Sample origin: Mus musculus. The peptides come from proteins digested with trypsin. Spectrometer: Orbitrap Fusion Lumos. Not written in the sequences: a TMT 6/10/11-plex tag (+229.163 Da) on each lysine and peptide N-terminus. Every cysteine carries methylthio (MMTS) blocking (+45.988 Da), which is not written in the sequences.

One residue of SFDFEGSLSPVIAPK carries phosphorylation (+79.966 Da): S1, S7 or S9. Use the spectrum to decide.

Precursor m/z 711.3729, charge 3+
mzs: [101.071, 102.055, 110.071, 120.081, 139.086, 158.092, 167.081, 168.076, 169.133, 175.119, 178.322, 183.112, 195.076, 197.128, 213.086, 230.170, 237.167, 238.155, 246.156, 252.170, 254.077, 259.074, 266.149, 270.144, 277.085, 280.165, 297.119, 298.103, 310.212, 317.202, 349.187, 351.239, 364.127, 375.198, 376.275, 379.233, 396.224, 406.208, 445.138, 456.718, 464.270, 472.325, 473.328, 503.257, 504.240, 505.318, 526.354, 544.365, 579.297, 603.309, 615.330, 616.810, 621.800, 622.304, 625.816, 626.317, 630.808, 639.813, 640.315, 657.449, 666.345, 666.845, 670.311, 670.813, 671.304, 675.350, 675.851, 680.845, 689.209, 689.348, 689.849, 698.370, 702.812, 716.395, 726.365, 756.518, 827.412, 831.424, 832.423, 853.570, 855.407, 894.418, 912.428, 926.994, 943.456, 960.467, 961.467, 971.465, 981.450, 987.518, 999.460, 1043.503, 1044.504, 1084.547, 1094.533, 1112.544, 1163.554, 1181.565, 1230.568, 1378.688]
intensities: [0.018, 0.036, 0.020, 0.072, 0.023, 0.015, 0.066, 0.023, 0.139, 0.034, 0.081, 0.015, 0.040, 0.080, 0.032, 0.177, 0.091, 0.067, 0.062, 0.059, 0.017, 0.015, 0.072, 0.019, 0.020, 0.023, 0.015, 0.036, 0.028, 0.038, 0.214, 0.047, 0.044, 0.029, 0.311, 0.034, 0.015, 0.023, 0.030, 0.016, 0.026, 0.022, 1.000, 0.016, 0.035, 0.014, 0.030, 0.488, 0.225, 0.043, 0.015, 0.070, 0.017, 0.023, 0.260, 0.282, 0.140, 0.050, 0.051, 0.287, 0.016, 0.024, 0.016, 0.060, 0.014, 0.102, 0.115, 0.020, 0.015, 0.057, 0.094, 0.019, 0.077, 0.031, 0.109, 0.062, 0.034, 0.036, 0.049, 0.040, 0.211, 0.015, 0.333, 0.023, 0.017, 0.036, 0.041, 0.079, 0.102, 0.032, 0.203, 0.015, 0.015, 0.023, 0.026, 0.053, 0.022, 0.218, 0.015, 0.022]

With the modification on S9 there is a fit to b7 at 999.460 and b8 at 1112.544; with it on S7 there is not. b3 at 579.297, b5 at 855.407 and b6 at 912.428 can be explained by S9 but not by S1. The site of modification is S9; the peptide is SFDFEGSLS(ph)PVIAPK.

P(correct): 99%
Peak annotations: 473.328 -> y2, 544.365 -> y3, 912.428 -> b6, 376.275 -> y1, 657.449 -> y4, 579.297 -> b3, 1181.565 -> b9-H3PO4, 855.407 -> b5, 999.460 -> b7, 230.170 -> whole tag, 169.133 -> int. PV-CO, 726.365 -> b4, 981.450 -> b7-H2O, 237.167 -> y2(2+), 197.128 -> int. PV, 971.465 -> a7, 120.081 -> imm(F), 756.518 -> y5, 1112.544 -> b8, 364.127 -> int. S(ph)PV, 853.570 -> y6, 317.202 -> b1, 102.055 -> imm(E), 827.412 -> a5, 526.354 -> y3-H2O, 310.212 -> int. PVI, 464.270 -> b2, 1094.533 -> b8-H2O, 1084.547 -> a8, 698.370 -> a4, 894.418 -> b6-H2O